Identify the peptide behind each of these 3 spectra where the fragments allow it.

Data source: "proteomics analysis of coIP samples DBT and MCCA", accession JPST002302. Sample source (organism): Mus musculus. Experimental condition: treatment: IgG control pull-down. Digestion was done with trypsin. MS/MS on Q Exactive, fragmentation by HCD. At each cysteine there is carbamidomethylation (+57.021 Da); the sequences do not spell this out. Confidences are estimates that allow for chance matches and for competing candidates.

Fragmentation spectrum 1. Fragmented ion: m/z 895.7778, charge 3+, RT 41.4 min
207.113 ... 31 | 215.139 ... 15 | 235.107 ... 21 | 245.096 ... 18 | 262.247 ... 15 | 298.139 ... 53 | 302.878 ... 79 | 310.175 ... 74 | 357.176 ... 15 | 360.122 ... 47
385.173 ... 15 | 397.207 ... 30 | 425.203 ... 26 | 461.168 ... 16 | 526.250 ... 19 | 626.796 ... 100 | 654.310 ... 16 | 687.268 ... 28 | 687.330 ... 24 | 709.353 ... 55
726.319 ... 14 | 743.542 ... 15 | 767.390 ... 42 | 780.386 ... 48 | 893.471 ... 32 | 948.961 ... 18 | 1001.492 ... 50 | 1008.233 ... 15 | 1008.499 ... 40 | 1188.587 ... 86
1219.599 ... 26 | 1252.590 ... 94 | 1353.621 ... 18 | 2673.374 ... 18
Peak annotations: 310.175 = y2, 425.203 = y3, 709.353 = y6, 780.386 = y7, 893.471 = y8, 1008.499 = y9, 1252.590 = y11, 626.796 = y11++, 1353.621 = y12, 235.107 = b2, 1001.492 = b9, 1219.599 = b11, 1188.587 = y11-CH4SO, 207.113 = a2, 215.139 = int LT, 245.096 = int PM[Oxidation], 298.139 = int PAE, 357.176 = int VEQ, 360.122 = int PM[Oxidation]D, 385.173 = int SPAE, 397.207 = int PAEV, 461.168 = int TPM[Oxidation]D, 526.250 = int PAEVE, 654.310 = int PAEVEQ
Potential peptides:
#1 FSPAEVEQLFALTPM[Oxidation]DLAGNIDYK (0.90)
Molecular formula: C122H185N27O39S
Residues the ladder does not order: F1-S2, P3-L9, F10-A11, P14-M15, G19-I21, Y23-K24

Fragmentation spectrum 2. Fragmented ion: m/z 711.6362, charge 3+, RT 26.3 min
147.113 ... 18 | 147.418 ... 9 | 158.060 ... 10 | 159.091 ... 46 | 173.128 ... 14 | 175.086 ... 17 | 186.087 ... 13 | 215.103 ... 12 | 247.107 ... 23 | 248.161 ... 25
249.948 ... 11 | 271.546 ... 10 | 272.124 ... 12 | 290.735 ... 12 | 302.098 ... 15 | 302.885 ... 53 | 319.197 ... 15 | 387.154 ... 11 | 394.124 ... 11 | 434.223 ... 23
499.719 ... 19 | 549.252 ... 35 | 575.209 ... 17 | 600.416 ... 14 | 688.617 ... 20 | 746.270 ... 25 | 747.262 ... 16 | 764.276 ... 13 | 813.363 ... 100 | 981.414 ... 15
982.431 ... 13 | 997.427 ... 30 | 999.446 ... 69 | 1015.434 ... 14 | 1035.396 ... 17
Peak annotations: nothing assigned
Potential peptides: no reliable match

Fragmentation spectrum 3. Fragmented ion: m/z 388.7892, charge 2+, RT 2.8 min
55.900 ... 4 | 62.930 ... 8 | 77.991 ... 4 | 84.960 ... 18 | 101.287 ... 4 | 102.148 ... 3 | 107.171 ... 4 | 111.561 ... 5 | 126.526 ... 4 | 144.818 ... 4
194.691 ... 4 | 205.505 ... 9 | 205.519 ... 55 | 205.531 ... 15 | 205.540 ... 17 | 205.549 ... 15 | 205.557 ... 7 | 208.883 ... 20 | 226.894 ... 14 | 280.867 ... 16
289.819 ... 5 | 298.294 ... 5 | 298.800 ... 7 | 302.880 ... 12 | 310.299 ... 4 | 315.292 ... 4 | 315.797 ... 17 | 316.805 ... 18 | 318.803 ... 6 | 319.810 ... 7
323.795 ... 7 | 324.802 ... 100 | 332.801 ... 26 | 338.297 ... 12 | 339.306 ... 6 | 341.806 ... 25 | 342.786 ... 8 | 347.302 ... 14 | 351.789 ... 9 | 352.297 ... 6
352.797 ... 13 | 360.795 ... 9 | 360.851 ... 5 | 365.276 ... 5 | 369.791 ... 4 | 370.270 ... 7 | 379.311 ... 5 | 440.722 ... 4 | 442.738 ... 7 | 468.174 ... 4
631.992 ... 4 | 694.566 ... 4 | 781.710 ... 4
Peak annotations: nothing assigned
Potential peptides: no confident match